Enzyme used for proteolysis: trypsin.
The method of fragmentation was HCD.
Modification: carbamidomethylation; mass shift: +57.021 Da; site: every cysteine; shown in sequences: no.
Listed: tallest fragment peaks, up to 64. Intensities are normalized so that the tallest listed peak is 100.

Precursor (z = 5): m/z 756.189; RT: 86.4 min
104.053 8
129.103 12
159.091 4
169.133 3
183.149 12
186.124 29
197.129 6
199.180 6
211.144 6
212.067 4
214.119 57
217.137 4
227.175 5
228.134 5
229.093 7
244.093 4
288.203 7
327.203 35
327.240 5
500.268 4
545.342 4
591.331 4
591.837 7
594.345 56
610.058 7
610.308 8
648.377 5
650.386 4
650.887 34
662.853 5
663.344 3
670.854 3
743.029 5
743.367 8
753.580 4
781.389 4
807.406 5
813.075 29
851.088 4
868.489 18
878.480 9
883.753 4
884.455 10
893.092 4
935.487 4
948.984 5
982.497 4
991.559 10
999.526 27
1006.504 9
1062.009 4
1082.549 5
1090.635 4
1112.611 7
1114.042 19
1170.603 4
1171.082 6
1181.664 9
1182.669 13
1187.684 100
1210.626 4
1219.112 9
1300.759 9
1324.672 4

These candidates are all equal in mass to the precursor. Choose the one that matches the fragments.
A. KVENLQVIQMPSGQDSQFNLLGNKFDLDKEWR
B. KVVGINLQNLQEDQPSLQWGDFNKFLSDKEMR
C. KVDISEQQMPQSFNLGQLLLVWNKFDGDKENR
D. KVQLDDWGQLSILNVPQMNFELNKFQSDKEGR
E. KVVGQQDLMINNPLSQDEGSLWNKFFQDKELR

(E)
How many b and y ions match? 0 for A, 1 for B, 0 for C, 0 for D and 18 for E.

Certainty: 99%
Peak identities: 104.053 = M immonium, 159.091 = W immonium, 211.144 = b2-NH3, 288.203 = y2, 327.240 = b3, 500.268 = b9++, 545.342 = y4, 662.853 = y10++, 670.854 = b12++, 743.029 = y18+++, 743.367 = y18+++ M+1, 813.075 = y20+++, 851.088 = y21+++, 868.489 = b8, 884.455 = y14++, 935.487 = y7, 948.984 = y15++, 982.497 = b9-NH3, 999.526 = b9, 1006.504 = y16++, 1062.009 = y17-NH3++, 1112.611 = b10, 1114.042 = y18++, 1219.112 = y20++